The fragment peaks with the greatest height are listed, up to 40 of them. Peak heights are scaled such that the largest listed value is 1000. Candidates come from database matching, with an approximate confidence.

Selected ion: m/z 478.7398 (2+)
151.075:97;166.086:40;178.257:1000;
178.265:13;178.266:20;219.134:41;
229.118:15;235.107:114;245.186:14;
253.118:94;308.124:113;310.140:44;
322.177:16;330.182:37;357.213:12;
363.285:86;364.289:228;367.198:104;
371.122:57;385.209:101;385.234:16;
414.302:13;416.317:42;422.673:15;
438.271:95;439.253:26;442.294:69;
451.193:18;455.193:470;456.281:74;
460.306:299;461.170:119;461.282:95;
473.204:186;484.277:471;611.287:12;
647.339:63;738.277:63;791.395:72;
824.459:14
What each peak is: 166.09 [y1 +F]; 253.12 [y2 +S]; 310.14 [y3 +G]; 473.20 [y4 +Y]; 229.12 [b2 +EV]; 385.21 [b4 +VG]; 484.28 [b5 +V]; 647.34 [b6 +Y]; 791.40 [b8 +GS]; 235.11 [y2-H2O]; 455.19 [y4-H2O]; 611.29 [y6-H2O]; 367.20 [b4-H2O]; 357.21 [a4]; 456.28 [a5]; 308.12 [YGS internal]
Interpretation: EVVGVYGSF - 99%
Formula: C45H65N9O14 | Calculated mass: 955.4651 Da | Precursor error: -0.1 ppm | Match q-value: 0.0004

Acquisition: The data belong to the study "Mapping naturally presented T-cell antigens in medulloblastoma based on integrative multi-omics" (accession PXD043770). Taxon: Homo sapiens. Sample conditions: material: brain tumor tissue; clinical group: medulloblastoma; extract: HLA class I immunoprecipitation (W6/32). Take into account that no protease digestion was applied to these peptides. Note that the data were acquired on Orbitrap Fusion Lumos with CID fragmentation.